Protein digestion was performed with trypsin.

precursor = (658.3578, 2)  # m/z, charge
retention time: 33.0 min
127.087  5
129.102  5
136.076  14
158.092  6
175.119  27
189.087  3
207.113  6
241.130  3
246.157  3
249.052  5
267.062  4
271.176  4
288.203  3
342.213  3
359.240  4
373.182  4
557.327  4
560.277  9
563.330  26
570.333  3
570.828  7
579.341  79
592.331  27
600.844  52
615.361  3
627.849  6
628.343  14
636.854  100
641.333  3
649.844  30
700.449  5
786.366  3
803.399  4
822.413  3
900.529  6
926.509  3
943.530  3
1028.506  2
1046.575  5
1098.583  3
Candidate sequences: {"DTRNEAVK(+43.01)ALR": 0.90}
Mods: carbamylation on K8
Formula: C53H94N20O19
Matched intensity: 36%
Bonds covered: 7 of 10
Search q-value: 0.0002
Source protein: 5'-3' exoribonuclease 1 (PTSG_06722, F2UEL5)
Residues: 853-863
Measured neutral mass: 1314.701 Da
Annotated peaks: {"158.092": "y1-NH3", "175.119": "y1", "189.087": "a2", "271.176": "y2-NH3", "288.203": "y2", "342.213": "y3-NH3", "359.240": "y3", "373.182": "b3", "592.331": "y10-NH3^2", "600.844": "y10^2", "649.844": "parent-NH3^2", "700.449": "y6", "786.366": "b7", "926.509": "y8-NH3", "943.530": "y8", "1028.506": "b9"}